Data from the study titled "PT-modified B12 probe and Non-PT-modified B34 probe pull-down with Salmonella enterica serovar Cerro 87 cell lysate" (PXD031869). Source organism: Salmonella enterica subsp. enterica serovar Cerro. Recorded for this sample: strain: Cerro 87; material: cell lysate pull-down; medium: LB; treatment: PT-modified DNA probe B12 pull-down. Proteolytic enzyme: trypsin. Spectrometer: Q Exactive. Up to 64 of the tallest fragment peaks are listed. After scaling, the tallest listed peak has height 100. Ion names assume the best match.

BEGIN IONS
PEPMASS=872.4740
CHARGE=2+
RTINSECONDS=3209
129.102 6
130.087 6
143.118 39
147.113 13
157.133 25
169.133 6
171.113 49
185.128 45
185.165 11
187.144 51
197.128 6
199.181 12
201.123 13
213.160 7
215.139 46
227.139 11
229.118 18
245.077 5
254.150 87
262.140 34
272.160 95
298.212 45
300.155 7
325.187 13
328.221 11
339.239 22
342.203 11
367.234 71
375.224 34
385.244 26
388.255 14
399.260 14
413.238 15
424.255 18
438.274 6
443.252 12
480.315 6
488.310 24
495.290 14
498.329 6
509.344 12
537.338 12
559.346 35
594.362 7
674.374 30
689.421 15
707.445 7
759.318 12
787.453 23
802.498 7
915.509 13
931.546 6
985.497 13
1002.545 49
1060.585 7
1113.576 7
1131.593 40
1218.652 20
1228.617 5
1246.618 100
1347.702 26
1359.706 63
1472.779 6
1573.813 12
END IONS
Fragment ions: y1 = 147.113; y2 = 262.140; y3 = 375.224; y4 = 488.310; y5 = 559.346; y6 = 674.374; y7 = 787.453; y8 = 915.509; y9 = 1002.545; y10 = 1131.593; y11 = 1246.618; y12 = 1359.706; y13 = 1472.779; y14 = 1573.813; b2 = 171.113; b3 = 272.160; b4 = 385.244; b5 = 498.329; y1-H2O = 129.102; y1-NH3 = 130.087; y10-H2O = 1113.576; y11-H2O = 1228.617; b3-H2O = 254.150; b4-H2O = 367.234; b5-H2O = 480.315; a2 = 143.118; int. TL-CO = 187.144; int. TL-H2O = 197.128; int. VT = 201.123; int. TL = 215.139; int. LD = 229.118; int. DE = 245.077; int. LDA = 300.155; int. TLL = 328.221; int. LLD = 342.203; int. LDAL = 413.238; int. TLLD = 443.252
Proposed peptide: AVTLLDESQLDALLDK (confidence 99%)
Modified residues: none | Molecular formula: C76H130N18O28 | Share of listed intensity explained: 73% | Backbone bonds with an ion: 14 of 15 | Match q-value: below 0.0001
Further peaks fit a co-eluting peptide: AILVESAEELTSLAVAK/2 at m/z 872.49, with b2 = 185.128; b3 = 298.212; y4 = 388.255; y7 = 689.421; y8 = 802.498; y9 = 931.546; y10 = 1060.585; y12 = 1218.652; y13 = 1347.702